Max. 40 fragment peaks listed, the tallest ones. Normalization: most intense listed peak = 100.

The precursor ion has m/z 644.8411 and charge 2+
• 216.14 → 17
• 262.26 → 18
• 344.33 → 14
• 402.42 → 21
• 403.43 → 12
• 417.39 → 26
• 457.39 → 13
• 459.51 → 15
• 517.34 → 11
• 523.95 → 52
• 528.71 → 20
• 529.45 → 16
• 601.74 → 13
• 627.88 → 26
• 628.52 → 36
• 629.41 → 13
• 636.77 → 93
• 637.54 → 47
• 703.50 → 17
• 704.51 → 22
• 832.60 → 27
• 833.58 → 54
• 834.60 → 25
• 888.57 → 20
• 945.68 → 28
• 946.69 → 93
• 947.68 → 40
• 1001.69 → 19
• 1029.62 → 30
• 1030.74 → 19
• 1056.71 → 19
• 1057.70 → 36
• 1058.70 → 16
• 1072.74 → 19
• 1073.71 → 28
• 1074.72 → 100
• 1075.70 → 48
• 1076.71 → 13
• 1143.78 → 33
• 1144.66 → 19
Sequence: SKQLEE(cam)DIAAK, 0.60; or SKQLE(cam)EDIAAK, 0.10; or other, 0.30
These differ only in where the modification sits.
Neutral mass: 1287.668 Da
Peak annotations for the leading candidate: 216.14 b2; 344.33 b3; 402.42 y4; 457.39 b4; 517.34 y5; 601.74 y10++; 703.50 y6; 832.60 y7; 945.68 y8; 1056.71 y9-NH3; 1073.71 y9

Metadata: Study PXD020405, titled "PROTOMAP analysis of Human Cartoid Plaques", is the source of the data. The sample was prepared from Homo sapiens. Sample details: material: carotid atherosclerotic plaque tissue; clinical group: carotid atherosclerosis; method: SDS-PAGE in-gel tryptic digest, label-free LC-MS/MS; fraction: gel band 14. Peptides were produced with trypsin as the protease. Fragmented by CID. The fragment scans are low resolution (about ±0.5 m/z).